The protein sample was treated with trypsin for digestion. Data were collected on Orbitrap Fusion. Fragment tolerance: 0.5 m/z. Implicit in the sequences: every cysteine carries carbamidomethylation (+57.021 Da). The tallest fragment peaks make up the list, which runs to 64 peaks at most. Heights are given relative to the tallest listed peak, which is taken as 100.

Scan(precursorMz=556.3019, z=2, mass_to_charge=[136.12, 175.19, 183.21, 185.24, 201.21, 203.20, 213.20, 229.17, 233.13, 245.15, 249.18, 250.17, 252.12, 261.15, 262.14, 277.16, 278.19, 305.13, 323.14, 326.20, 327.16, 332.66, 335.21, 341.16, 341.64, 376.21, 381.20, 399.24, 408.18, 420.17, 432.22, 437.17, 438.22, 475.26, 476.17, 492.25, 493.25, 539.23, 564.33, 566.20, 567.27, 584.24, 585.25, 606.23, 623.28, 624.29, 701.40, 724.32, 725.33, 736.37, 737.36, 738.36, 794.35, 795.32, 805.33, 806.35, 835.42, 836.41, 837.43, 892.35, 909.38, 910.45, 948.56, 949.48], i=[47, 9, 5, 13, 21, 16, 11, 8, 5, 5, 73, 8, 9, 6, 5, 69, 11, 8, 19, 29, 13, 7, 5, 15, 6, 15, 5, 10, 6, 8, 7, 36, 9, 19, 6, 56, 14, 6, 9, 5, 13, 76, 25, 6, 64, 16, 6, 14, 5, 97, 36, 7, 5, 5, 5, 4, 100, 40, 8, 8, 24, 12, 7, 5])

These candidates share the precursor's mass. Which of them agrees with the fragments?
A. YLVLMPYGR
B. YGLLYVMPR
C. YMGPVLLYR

A; YLVLMPYGR. Matched b and y ions stand at 9 for A, 4 for B and 6 for C.

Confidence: 99%
Fragment assignments:
| m/z | ion |
|---|---|
| 175.19 | y1+ |
| 249.18 | a2+ |
| 277.16 | b2+ |
| 376.21 | b3+ |
| 475.26 | y4-NH3+ or y8++ |
| 492.25 | y4+ |
| 493.25 | y4+ iso1 |
| 606.23 | y5-NH3+ |
| 623.28 | y5+ |
| 624.29 | y5+ iso1 |
| 736.37 | y6+ |
| 737.36 | y6+ iso1 |
| 835.42 | y7+ |
| 836.41 | y7+ iso1 |
| 948.56 | y8+ |
| 949.48 | y8+ iso1 |